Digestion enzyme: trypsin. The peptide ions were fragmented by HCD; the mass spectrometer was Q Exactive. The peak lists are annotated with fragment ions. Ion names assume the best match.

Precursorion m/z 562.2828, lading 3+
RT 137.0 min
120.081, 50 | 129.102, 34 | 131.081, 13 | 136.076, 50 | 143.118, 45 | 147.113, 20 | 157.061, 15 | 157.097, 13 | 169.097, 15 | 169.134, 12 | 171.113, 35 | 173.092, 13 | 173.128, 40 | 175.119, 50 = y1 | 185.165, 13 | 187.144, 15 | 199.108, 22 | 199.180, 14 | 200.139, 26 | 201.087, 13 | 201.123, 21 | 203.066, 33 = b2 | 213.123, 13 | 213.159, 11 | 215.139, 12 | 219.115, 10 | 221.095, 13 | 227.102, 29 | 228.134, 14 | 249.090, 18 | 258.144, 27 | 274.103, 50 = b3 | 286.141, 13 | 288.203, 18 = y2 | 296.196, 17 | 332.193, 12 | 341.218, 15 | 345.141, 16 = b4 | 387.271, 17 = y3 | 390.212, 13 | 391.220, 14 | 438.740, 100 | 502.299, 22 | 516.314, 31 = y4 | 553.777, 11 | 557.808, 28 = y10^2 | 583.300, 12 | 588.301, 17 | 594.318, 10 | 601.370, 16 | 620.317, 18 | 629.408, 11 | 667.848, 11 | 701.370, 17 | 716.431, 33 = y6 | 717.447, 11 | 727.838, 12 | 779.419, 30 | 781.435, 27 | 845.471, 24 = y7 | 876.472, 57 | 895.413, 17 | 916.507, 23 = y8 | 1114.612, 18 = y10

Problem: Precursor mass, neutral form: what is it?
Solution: Taking the proton mass 1.00728 off the m/z and then multiplying by 3 gives 1683.827 Da.

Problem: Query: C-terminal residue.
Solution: It is arginine (R).

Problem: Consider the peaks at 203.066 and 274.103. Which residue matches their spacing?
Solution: The residue matching the gap of 71.037 is alanine (A), residue mass 71.037.

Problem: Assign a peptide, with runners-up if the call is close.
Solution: SDAAPEPTAESLEVIR, secure

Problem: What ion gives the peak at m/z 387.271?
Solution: At m/z 387.271 the ion is y3, which denotes the last 3 residues (VIR), charge 1+.

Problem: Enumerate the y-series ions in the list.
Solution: y1, y2, y3, y4, y6, y7, y8 and y10.

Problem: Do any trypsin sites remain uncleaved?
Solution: The peptide contains none.

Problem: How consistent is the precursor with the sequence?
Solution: Compared with the calculated m/z (562.2845), the error amounts to -2.9 ppm.